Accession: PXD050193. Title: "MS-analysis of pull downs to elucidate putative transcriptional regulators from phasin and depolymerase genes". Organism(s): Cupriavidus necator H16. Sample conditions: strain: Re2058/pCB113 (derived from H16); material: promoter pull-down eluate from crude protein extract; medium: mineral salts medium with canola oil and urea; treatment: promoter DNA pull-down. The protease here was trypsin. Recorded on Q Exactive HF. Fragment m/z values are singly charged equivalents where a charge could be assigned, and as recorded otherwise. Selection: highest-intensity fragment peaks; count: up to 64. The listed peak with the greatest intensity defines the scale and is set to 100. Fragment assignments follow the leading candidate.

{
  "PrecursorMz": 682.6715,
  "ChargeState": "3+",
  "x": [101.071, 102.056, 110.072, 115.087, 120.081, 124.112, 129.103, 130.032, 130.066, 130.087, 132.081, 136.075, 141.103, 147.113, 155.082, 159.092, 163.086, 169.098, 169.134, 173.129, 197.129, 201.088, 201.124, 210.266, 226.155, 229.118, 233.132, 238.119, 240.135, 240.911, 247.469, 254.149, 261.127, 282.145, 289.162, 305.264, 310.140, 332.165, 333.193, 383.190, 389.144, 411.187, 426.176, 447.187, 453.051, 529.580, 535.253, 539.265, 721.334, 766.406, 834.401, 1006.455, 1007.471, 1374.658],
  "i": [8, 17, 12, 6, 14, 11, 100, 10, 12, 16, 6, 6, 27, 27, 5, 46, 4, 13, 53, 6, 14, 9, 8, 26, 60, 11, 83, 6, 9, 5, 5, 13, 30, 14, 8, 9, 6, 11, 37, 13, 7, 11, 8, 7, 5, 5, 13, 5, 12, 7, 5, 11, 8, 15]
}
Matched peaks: 147.113 y1 | 333.193 y2 | 535.253 y4 | 721.334 y5 | 1006.455 y8 | 1374.658 y12 | 261.127 b2 | 332.165 b3 | 447.187 b4 | 129.103 y1-H2O | 130.087 y1-NH3 | 197.129 b2-CH4SO | 383.190 b4-CH4SO | 233.132 a2 | 389.144 WSD internal | 159.092 immonium W
Interpretation: M(ox)LADPKPASLGDIWSDWK, secure
PTMs: oxidation on M1
Elemental formula: C93H140N22O28S
Calculated monoisotopic mass: 2044.9928 Da
Mass error: -0.1 ppm
Bond coverage: 9 of 17
Measured neutral mass: 2044.993 Da
Order not shown by the fragments: M1-L2, P5-K6, P7-L10, G11-I13, S15-D16